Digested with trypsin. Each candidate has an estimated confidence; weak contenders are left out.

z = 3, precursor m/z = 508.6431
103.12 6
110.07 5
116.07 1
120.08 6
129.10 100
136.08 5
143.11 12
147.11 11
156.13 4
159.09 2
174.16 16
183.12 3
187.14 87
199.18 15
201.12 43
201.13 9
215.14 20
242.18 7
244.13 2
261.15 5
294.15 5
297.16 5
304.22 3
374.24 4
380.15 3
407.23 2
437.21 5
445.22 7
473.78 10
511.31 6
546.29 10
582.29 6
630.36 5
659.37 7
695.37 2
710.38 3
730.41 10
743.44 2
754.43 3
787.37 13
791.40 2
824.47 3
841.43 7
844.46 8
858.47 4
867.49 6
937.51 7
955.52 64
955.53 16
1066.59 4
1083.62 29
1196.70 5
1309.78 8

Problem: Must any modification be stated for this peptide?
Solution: No modifications to list.

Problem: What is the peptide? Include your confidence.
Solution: TLIIKPQAIGDLNK, 99%

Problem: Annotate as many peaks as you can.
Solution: {"y1-H2O+": 129.10, "a2+": 187.14, "y9+": 955.52, "y10+": 1083.62, "b2+": 215.14, "y7+": 730.41, "y5+": 546.29, "y12+": 1309.78, "y9-H2O+": 937.51, "y6+": 659.37, "internal PQAIGD": 582.29, "internal PQA": 297.16, "y11+": 1196.70, "y8+": 858.47, "y3+": 374.24, "y10-NH3+": 1066.59, "y2-NH3+": 244.13}